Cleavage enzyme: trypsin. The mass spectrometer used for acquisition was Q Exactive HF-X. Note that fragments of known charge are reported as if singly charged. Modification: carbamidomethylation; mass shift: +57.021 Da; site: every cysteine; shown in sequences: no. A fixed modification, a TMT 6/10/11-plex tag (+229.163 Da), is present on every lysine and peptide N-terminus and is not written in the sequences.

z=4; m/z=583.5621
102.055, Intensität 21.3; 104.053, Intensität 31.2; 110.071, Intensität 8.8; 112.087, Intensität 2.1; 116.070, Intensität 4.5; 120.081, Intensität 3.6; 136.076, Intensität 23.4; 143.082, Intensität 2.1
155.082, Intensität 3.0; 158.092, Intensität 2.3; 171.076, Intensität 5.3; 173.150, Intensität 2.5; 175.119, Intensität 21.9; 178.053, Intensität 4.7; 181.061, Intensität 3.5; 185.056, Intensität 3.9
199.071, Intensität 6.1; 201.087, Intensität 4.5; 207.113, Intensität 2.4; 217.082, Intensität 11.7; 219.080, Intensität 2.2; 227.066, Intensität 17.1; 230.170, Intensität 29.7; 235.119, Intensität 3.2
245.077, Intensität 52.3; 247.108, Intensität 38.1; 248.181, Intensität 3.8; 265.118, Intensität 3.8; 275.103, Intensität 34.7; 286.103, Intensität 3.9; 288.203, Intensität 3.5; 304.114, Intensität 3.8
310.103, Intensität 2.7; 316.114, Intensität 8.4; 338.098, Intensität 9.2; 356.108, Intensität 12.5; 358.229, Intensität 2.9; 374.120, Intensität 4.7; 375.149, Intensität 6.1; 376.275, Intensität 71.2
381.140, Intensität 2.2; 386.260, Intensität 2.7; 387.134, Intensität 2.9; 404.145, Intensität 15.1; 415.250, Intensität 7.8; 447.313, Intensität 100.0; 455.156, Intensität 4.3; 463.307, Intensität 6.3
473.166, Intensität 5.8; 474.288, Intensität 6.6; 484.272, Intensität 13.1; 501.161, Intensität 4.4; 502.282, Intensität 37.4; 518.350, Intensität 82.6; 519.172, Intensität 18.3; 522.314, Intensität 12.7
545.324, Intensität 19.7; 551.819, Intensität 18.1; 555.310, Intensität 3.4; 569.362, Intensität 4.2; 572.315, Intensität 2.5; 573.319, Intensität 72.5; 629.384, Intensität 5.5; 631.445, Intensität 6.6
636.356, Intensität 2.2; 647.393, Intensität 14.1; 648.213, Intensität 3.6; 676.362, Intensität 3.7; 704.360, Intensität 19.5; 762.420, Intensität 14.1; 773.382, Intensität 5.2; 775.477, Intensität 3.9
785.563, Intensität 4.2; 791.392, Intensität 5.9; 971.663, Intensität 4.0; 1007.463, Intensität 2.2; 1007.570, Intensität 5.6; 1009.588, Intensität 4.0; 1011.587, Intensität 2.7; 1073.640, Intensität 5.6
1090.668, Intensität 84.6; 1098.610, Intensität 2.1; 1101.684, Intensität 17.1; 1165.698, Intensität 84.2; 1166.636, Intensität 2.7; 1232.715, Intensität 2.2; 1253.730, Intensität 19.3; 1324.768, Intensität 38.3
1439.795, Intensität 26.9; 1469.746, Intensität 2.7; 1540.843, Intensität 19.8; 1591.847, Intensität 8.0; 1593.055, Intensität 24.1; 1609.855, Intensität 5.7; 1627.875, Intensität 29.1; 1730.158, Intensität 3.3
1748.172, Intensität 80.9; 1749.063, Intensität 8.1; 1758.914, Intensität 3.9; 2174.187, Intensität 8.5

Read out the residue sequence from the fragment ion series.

The neutral mass of the precursor (m/z 583.5621, 4+) is 2330.219 Da.

y ions: C-terminus first, starting mass water plus a proton (19.018):
y1 175.119: +156.101 = R
y2 288.203: +113.084 = L/I
y4 522.314: +234.111 = a gap that may be A + Y, or F + S, or H + P (this step gives no order)
y5 636.356: +114.042 = N
y7 1090.668: +454.312 = a gap that may be K(+229.16) + P (this step gives no order)
y8 1253.730: +163.062 = Y
y9 1324.768: +71.038 = A
y10 1439.795: +115.027 = D
y11 1540.843: +101.048 = T
y12 1627.875: +87.032 = S
y13 1758.914: +131.039 = M
Delta (MH+ - last y): 572.31 = residues left unassigned

b ladder, read from the N-terminal end, beginning with a proton (1.007):
b ion 358.229: +357.222 = a gap that may be Q, or A + G, after taking off the terminal +229.16 (this step gives no order)
b ion 415.250: +57.021 = G
b ion 502.282: +87.032 = S
b ion 573.319: +71.037 = A
b ion 704.360: +131.041 = M
b ion 791.392: +87.032 = S
b ion 1007.463: +216.071 = a gap that may be D + T, or E + S (this step gives no order)

So far the sequence reads <gap 357.222>GSAMSTDAY<gap 454.312>N<gap 234.111>LR, with masses in place of the unread parts. L is written for L/I.

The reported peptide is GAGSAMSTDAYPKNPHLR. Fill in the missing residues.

357.222 Da is (+229.16)-GA, whose residues add up to 357.222.
454.312 Da is PK(+229.16), whose residues add up to 454.311.
234.111 Da is PH, whose residues add up to 234.112.
Calculated mass 2330.221 Da; observed 2330.219 Da.

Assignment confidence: very strong
Peak annotations: 1090.668 is y7 | 573.319 is b5 | 1324.768 is y9 | 502.282 is b4 | 104.053 is M immonium | 230.170 is tag ion | 1627.875 is y12 | 1439.795 is y10 | 136.076 is Y immonium | 175.119 is y1 | 1540.843 is y11 | 545.324 is a5 | 704.360 is b6 | 1253.730 is y8 | 484.272 is b4-H2O | 522.314 is y4 | 110.071 is H immonium | 415.250 is b3 | 474.288 is a4 | 375.149 is int. STDA | 791.392 is b7 | 1609.855 is y12-H2O | 1073.640 is y7-NH3 | 773.382 is b7-H2O | 569.362 is int. PKN | 286.103 is int. STD-H2O | 1758.914 is y13 | 304.114 is int. STD | 676.362 is a6 | 288.203 is y2 | 555.310 is b5-H2O | 358.229 is b2 | 158.092 is y1-NH3 | 636.356 is y5 | 1007.463 is b9 | 112.087 is R-NH3 immonium